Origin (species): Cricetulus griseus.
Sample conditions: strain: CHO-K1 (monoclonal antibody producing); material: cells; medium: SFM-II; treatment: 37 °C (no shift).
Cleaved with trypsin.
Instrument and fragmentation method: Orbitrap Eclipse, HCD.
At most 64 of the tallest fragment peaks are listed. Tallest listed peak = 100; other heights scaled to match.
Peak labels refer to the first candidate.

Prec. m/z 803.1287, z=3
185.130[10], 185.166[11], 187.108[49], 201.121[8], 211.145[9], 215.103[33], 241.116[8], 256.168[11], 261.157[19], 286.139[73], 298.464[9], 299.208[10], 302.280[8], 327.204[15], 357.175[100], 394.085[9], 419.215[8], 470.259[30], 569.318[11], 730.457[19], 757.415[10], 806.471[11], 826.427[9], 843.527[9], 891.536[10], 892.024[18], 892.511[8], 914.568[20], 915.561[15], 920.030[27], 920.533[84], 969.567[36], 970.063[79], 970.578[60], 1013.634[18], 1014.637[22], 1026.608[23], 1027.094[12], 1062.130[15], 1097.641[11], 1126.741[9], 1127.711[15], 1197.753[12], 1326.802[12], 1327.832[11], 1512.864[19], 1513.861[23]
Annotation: 261.157 y2+ | 730.457 y6+ | 843.527 y7+ | 914.568 y8+ | 1013.634 y9+ | 1197.753 y11+ | 1326.802 y12+ | 1512.864 y14+ | 806.471 y15++ | 891.536 y17++ | 920.030 y18++ | 969.567 y19++ | 215.103 b2+ | 286.139 b3+ | 357.175 b4+ | 470.259 b5+ | 569.318 b6+ | 187.108 a2+ | 185.130 int. AI | 256.168 int. AAI | 327.204 int. IVGG | 970.063 y19++ 13C | 1014.637 y9+ 13C | 1513.861 y14+ 13C
Best match: DVAAIVGGLVDAEALVALKDLLNK
Probability correct: 99%
Modified residues: none | Molecular formula: C108H187N27O34 | Precursor error: -3.8 ppm | Protein: NADH-ubiquinone oxidoreductase 75 kDa subunit, mitochondrial (Ndufs1, G3HDL7) | Protein's organism: Cricetulus griseus | Measured neutral mass: 2406.364 Da | Order not fixed by the main ion series: D1-V2, G8-L9, D11-A12, A14-L15, K19-L22, N23-K24